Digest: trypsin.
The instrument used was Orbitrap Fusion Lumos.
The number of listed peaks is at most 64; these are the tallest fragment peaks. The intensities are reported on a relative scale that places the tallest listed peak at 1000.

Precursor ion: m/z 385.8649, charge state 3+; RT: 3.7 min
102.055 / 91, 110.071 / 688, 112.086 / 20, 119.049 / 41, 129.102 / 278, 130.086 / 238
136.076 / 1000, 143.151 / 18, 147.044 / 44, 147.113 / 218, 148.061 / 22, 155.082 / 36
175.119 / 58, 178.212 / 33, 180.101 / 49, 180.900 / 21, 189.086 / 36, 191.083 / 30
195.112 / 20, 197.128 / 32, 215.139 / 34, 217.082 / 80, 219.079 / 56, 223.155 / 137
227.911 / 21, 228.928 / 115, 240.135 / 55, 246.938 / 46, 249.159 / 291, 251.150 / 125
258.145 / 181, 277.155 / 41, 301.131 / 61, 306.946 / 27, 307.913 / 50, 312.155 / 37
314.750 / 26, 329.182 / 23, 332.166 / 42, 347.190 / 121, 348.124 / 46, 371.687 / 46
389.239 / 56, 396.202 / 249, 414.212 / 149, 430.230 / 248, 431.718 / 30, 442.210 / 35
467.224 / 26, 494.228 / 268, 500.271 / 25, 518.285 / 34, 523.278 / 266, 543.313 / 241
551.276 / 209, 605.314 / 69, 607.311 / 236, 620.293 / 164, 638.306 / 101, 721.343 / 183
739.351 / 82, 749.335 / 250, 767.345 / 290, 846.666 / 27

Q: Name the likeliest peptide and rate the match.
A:
  HIYHSELEK (almost certain)

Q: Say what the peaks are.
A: 102.055 imm(E); 110.071 imm(H); 129.102 y1-H2O; 130.086 y1-NH3; 136.076 imm(Y); 147.113 y1; 189.086 int. SE-CO; 217.082 int. SE; 223.155 a2; 249.159 int. IY-CO; 251.150 b2; 258.145 y2-H2O; 277.155 int. IY; 301.131 int. YH; 371.687 y6^2; 389.239 y3; 396.202 b3-H2O; 414.212 b3; 431.718 b7-H2O^2; 467.224 int. HSEL; 500.271 y4-H2O; 518.285 y4; 523.278 a4; 551.276 b4; 605.314 y5; 620.293 b5-H2O; 638.306 b5; 739.351 a6; 749.335 b6-H2O; 767.345 b6

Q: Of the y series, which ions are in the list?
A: y1, y3, y4, y5 and y6.

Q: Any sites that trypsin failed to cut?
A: None present.

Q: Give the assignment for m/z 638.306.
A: m/z 638.306 is assigned as b5, that is, the first 5 residues (HIYHS), charge 1+.